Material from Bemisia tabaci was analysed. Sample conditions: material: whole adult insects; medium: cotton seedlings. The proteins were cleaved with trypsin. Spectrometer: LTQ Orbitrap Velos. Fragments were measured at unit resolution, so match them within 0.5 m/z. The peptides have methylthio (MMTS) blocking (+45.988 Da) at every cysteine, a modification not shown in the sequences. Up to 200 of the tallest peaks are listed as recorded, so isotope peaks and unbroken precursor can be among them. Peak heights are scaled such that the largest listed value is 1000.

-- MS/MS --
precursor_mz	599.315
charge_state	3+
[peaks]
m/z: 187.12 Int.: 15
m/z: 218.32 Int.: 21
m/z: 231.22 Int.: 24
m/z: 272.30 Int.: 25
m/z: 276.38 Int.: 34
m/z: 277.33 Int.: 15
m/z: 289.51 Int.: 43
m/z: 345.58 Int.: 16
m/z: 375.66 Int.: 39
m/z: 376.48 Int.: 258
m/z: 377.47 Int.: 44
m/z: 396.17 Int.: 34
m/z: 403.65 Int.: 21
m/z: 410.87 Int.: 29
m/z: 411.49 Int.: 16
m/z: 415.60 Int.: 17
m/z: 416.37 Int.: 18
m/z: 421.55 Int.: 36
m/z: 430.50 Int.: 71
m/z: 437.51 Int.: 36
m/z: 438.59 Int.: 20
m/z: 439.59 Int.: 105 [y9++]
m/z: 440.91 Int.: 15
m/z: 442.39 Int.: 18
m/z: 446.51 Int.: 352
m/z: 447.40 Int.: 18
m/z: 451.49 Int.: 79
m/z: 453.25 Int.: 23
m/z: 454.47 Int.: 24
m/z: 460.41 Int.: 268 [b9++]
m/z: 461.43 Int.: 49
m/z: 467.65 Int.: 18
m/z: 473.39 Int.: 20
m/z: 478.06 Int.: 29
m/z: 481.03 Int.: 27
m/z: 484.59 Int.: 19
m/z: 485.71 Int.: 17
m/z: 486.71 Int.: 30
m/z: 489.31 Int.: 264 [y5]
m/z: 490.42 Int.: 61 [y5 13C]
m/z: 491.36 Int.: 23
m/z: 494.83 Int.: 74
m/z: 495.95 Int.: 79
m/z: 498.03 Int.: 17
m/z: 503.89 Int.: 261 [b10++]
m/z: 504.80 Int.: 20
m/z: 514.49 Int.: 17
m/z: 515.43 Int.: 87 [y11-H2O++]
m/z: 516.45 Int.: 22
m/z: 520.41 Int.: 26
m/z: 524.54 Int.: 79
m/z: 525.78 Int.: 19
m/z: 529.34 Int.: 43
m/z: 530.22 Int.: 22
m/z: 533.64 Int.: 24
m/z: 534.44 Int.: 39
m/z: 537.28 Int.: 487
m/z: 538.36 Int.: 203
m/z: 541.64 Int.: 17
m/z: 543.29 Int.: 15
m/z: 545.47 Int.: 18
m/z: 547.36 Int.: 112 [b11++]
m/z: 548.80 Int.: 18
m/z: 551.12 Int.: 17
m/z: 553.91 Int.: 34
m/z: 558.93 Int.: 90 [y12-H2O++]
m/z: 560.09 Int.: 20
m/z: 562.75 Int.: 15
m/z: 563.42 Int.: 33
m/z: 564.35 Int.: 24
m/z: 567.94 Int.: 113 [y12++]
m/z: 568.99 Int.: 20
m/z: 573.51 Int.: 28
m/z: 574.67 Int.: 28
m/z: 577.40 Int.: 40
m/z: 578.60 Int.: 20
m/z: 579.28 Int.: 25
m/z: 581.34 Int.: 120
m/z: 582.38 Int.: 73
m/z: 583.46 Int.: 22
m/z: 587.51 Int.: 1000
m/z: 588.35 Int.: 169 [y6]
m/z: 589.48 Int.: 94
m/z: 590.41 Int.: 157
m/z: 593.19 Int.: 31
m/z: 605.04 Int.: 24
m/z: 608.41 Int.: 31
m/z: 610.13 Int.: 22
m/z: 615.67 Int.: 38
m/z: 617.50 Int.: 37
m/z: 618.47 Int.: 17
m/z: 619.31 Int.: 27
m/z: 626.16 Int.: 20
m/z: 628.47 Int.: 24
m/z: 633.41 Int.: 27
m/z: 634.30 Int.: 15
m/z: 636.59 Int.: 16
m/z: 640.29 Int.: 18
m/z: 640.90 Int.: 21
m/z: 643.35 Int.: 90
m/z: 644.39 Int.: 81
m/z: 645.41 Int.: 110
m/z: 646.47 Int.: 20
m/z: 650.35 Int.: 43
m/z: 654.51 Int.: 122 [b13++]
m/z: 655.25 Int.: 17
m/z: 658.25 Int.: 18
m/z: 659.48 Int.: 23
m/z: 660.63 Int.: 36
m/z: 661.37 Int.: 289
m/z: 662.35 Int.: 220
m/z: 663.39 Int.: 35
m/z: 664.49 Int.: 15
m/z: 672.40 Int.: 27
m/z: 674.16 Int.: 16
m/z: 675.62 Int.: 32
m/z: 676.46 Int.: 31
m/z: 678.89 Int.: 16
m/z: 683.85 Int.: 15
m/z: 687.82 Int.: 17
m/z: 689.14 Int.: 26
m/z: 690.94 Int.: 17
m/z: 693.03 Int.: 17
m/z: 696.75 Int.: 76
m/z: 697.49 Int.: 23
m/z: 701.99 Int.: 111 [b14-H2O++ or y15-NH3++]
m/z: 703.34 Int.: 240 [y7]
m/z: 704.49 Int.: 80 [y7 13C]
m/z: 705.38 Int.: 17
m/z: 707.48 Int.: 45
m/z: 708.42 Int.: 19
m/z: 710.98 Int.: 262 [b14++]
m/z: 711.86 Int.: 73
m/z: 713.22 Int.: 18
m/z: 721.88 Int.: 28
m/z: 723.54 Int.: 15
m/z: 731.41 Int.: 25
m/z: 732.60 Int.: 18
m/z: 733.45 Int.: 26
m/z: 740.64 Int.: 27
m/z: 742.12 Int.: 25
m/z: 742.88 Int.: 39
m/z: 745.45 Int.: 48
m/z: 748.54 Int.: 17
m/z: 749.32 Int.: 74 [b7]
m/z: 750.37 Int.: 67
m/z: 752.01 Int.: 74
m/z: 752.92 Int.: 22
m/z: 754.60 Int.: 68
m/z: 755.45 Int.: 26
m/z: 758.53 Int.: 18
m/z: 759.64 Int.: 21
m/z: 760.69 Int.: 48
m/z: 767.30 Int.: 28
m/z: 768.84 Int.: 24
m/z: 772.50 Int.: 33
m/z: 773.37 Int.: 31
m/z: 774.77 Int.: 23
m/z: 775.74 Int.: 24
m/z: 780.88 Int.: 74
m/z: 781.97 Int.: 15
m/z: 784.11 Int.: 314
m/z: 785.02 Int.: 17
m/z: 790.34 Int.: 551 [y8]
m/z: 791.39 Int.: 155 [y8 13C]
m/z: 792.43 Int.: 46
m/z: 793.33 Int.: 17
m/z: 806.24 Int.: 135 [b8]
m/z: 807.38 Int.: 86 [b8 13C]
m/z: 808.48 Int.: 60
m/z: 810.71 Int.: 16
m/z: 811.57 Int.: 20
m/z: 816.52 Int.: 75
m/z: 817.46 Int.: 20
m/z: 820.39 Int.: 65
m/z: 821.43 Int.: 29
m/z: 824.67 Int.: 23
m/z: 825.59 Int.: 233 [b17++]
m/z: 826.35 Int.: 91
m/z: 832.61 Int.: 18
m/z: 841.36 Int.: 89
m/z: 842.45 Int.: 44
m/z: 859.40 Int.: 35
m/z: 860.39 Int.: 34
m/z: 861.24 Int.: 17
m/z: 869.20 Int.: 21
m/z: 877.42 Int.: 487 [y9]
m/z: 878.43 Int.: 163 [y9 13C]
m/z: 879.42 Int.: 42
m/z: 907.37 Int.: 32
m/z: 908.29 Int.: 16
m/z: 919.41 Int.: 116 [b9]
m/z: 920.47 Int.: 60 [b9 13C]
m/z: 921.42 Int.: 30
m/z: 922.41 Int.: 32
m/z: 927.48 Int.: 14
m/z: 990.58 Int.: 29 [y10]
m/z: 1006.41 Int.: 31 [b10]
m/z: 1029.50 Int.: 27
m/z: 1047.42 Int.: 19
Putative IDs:
1. FKTADVSGLSSDVLSAAK, probability 0.90
Mods: none | Molecular formula: C78H130N20O28 | Calculated mass: 1794.9363 Da | Explained intensity: 34% | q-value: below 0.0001 | Measured neutral mass: 1794.923 Da